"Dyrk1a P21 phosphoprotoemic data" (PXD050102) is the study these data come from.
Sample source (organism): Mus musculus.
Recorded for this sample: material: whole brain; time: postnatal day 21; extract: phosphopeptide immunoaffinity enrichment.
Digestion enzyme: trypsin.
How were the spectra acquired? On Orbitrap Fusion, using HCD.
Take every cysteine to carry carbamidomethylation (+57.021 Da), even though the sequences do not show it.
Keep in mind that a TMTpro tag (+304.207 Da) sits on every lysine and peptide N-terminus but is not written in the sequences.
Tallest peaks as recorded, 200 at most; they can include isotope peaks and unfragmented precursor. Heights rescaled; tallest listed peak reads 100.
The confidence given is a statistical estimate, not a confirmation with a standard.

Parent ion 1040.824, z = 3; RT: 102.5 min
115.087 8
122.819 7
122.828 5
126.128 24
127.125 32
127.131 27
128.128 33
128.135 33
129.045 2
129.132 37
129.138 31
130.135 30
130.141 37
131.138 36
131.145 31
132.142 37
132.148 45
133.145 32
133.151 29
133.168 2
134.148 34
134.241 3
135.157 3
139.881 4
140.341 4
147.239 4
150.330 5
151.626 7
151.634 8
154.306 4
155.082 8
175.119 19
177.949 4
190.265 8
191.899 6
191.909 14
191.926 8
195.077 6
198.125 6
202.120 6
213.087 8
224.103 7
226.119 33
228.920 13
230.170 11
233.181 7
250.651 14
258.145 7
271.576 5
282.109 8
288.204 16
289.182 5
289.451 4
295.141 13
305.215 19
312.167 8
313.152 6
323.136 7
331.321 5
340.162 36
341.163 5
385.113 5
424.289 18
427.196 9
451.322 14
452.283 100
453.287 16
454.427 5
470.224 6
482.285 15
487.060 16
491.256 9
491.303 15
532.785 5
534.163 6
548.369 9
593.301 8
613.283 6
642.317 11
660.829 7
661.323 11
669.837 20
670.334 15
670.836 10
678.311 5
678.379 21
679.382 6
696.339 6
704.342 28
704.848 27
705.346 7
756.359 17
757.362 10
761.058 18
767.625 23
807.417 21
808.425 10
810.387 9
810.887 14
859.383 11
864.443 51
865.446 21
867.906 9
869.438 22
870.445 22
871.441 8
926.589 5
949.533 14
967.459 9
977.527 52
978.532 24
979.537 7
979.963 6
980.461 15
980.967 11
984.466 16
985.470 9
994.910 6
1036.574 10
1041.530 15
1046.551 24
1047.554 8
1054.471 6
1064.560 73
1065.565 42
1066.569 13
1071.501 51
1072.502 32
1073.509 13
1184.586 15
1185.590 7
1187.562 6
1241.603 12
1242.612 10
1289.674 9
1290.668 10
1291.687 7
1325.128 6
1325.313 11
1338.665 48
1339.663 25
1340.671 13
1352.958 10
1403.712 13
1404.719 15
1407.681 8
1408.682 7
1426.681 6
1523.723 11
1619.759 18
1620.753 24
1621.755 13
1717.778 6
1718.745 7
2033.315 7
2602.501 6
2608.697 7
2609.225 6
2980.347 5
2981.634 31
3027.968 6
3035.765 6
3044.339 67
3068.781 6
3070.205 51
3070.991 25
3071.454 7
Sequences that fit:
1. FPEEGISPQNPDS(ph)PGLSDLNCGHLR, firm
PTMs: phosphorylation on S13
Elemental formula: C124[13C]7H204N35[15N]2O47PS
Share of listed intensity explained: 71%
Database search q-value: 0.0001
Residues the ladder does not order: P2-E3, P8-Q9, P11-S13, G22-H23
Peak annotations:
tag reporter: 126.128
tag reporter: 127.125
tag reporter: 127.131
tag reporter: 128.128
tag reporter: 128.135
tag reporter: 129.132
tag reporter: 129.138
tag reporter: 130.135
tag reporter: 130.141
tag reporter: 131.138
tag reporter: 131.145
tag reporter: 132.142
tag reporter: 132.148
tag reporter: 133.145
tag reporter: 133.151
tag reporter: 134.148
tag reporter: 135.157
int PG: 155.082
y1: 175.119
int PQ-CO: 198.125
int PD: 213.087
int PQ: 226.119
int GIS: 258.145
y2: 288.204
cleaved tag: 305.215
y5-NH3++: 313.152
int PQN: 340.162
int PQN M+1: 341.163
a1: 424.289
int SPQN: 427.196
b1: 452.283
b1 M+1: 453.287
int PGLSD: 470.224
y4: 482.285
int PDS(ph)PG: 534.163
int PEEGIS: 613.283
y5: 642.317
y12-H2O++: 660.829
y12-NH3++: 661.323
y12++: 669.837
y12++ M+1: 670.334
y12++ M+2: 670.836
b3: 678.379
b3 M+1: 679.382
y13-H3PO4++: 704.342
y13-H3PO4++ M+1: 704.848
y13-H3PO4++ M+2: 705.346
y6: 756.359
y6 M+1: 757.362
b4: 807.417
b4 M+1: 808.425
y15-H3PO4++: 810.387
y15-H3PO4++ M+1: 810.887
b5: 864.443
b5 M+1: 865.446
y7: 869.438
y7 M+1: 870.445
y7 M+2: 871.441
a6: 949.533
b6: 977.527
b6 M+1: 978.532
b6 M+2: 979.537
y18-H3PO4++: 979.963
y8: 984.466
y8 M+1: 985.470
b7-H2O: 1046.551
b7-H2O M+1: 1047.554
y9-NH3: 1054.471
b7: 1064.560
b7 M+1: 1065.565
b7 M+2: 1066.569
y9: 1071.501
y9 M+1: 1072.502
y9 M+2: 1073.509
y10: 1184.586
y10 M+1: 1185.590
y11: 1241.603
y11 M+1: 1242.612
b9: 1289.674
b9 M+1: 1290.668
y12: 1338.665
y12 M+1: 1339.663
y12 M+2: 1340.671
b10: 1403.712
b10 M+1: 1404.719
y13-H3PO4: 1407.681
y13-H3PO4 M+1: 1408.682
y15-H3PO4: 1619.759
y15-H3PO4 M+1: 1620.753
y15-H3PO4 M+2: 1621.755